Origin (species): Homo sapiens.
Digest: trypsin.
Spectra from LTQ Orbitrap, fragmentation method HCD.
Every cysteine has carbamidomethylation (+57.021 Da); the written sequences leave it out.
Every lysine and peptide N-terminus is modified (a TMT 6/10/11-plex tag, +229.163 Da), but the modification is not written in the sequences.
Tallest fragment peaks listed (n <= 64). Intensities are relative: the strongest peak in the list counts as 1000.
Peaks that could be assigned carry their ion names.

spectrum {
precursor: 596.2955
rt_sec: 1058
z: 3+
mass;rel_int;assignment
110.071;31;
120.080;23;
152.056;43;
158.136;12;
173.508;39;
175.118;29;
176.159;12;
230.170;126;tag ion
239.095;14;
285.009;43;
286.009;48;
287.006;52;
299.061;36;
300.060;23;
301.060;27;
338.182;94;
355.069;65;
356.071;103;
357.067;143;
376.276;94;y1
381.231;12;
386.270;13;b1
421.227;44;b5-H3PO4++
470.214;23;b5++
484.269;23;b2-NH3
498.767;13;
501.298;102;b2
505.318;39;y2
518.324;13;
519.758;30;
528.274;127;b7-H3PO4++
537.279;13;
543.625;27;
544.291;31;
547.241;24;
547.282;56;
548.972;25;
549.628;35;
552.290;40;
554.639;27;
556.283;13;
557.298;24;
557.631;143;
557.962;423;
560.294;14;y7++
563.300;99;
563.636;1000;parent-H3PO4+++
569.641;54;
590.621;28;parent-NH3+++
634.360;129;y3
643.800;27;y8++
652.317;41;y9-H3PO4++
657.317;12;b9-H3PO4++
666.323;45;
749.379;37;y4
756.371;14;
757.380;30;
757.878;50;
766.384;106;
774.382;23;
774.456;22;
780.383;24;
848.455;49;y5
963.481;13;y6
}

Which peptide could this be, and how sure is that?
RDS[+79.9663]RDVDEEK
Match confidence: 99%

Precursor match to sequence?
By calculation the m/z is 596.2961, which means an error of -1.0 ppm.

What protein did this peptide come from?
Ankyrin-1 (ANK1, P16157), residues 832 to 841.